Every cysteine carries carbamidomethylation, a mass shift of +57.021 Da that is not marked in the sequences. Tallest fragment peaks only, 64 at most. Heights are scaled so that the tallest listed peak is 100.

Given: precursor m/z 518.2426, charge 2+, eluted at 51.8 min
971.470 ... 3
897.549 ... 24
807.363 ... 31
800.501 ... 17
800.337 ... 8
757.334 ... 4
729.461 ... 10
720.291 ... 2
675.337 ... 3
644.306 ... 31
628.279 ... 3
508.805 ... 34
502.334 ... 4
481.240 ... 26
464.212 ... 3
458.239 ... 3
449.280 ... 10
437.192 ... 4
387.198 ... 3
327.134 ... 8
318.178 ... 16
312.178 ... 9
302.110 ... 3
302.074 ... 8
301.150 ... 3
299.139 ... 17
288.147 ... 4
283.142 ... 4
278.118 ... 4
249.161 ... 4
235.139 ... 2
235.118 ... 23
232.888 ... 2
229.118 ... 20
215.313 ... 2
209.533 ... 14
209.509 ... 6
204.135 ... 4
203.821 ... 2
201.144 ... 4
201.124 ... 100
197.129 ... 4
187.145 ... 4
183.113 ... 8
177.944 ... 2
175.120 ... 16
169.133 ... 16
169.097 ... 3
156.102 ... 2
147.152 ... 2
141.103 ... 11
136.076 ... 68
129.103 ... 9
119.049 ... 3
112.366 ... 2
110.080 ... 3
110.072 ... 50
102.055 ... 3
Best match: DLYYYNGK
ID confidence: 99%
Elemental formula: C49H66N10O15
Calculated monoisotopic mass: 1034.4709 Da
Error: -0.3 ppm
Matched intensity: 49%
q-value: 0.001
Stretches of unproven order: D1-L2, G7-K8
Peak annotations: 201.12 is a2, 136.08 is Y immonium, 644.31 is y5, 807.36 is y6, 481.24 is y4, 229.12 is b2, 299.14 is int(YY-CO), 318.18 is y3, 129.10 is y1-H2O, 327.13 is int(YY), 204.14 is y2, 301.15 is y3-NH3, 464.21 is y4-NH3

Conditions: Taxon: Arabidopsis thaliana. Proteolysis: trypsin. The mass spectrometer used was Q Exactive HF, with HCD as the fragmentation method.